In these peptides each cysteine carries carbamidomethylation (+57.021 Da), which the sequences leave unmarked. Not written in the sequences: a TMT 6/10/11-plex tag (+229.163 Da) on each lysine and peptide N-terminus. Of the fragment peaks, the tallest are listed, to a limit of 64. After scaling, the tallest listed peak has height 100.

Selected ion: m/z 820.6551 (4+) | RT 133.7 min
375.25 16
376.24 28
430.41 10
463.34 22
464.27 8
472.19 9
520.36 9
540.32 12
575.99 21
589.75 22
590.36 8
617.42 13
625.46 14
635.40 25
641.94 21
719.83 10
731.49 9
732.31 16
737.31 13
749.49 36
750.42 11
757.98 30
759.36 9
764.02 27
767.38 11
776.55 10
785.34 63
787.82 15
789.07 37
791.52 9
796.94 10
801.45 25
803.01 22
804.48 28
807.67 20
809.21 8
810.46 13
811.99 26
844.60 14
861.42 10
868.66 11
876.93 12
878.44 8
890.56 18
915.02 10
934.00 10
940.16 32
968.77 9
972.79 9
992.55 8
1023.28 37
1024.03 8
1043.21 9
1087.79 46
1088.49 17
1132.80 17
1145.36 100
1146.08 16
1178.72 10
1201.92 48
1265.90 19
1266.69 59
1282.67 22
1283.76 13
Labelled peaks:
  376.24 y1 +K
  463.34 y2 +S
  520.36 y3 +G
  635.40 y4 +N[Deamidated]
  749.49 y5 +N
  375.25 y5^2+
  878.44 y6 +E
  890.56 b6
  776.55 b13^2+
  868.66 b15^2+ +IA
  972.79 b17^2+ +HA
  1023.28 b18^2+ +T
  1087.79 b19^2+ +E
  1201.92 b21^2+ +DL
  617.42 y4-H2O
  861.42 y6-NH3
  767.38 b13-H2O^2+
  1145.36 y20^2+ or b20^2+
  464.27 y2 13C
  750.42 y5 13C
Interpretation: LESPSFTGTGDTEIAHATEDLENN[Deamidated]GSK, 95%
Mods: deamidation on N24
Formula: C133[13C]8H221N33[15N]2O54
Explained intensity: 37%
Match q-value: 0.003
Protein match: RNA cytosine C(5)-methyltransferase NSUN2 (NSUN2, Q08J23)
Location: 471-497
Protein's organism: Homo sapiens
Precursor neutral mass: 3278.591 Da

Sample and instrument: Taxon: Homo sapiens. Proteins were digested with trypsin. Mass spectrometer Orbitrap Fusion Lumos, fragmentation CID. The fragment scans are low resolution (about ±0.5 m/z).